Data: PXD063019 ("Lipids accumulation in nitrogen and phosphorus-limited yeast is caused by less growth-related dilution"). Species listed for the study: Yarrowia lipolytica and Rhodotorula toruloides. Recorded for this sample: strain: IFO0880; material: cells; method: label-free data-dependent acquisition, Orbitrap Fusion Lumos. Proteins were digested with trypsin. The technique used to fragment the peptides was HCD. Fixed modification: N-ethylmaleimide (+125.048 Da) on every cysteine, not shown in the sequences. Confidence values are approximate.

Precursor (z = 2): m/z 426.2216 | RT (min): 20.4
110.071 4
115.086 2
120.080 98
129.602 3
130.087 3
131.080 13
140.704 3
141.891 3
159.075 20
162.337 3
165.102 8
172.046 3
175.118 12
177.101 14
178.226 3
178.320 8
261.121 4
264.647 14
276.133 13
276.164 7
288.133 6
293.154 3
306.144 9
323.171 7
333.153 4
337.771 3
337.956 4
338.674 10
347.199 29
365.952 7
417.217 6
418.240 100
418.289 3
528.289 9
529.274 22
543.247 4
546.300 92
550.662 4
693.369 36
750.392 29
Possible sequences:
  TGFQAATR (almost certain, 99%)
Modified residues: none; Formula: C36H58N12O12; Calculated monoisotopic mass: 850.4297 Da; Precursor mass error: -1.3 ppm; Intensity explained: 85%; Order not shown by the fragments: none
Ions assigned: [(120.080, "immonium F"), (131.080, "a2"), (159.075, "b2"), (175.118, "y1"), (264.647, "y5-H2O++"), (276.133, "FQ internal"), (276.164, "y2"), (288.133, "b3-H2O"), (306.144, "b3"), (333.153, "GFQ internal"), (338.674, "y6-NH3++"), (347.199, "y3"), (417.217, "prec-H2O++"), (418.240, "y4"), (528.289, "y5-H2O"), (529.274, "y5-NH3"), (546.300, "y5"), (693.369, "y6"), (750.392, "y7")]